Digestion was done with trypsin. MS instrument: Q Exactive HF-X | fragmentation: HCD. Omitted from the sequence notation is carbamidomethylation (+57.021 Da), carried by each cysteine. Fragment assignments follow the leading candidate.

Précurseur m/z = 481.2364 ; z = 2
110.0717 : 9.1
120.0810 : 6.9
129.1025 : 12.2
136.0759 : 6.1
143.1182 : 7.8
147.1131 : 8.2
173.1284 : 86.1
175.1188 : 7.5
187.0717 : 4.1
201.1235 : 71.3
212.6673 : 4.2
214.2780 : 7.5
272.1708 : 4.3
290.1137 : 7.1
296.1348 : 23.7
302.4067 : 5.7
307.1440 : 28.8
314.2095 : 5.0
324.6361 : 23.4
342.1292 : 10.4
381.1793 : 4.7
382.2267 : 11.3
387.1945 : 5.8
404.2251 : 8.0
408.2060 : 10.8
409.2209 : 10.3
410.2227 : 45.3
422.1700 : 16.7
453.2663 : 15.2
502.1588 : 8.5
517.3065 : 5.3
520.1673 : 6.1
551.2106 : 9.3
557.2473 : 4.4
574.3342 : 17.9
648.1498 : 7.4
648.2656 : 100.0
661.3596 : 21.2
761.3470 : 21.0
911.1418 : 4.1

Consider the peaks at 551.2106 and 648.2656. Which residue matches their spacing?
Gap 97.0550: proline (P), residue mass 97.0528.

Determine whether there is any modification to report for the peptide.
Modifications to report: none.

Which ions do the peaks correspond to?
129.10 y1-H2O; 147.11 y1; 173.13 a2; 201.12 b2; 290.11 y2-NH3; 307.14 y2; 314.21 b3; 324.64 y5^2; 342.13 int(PED); 381.18 y6^2; 422.17 y3; 502.16 int(PEDC); 551.21 y4; 648.27 y5; 761.35 y6

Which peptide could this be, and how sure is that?
#1 SLLPEDCK	99%

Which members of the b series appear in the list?
b2 and b3.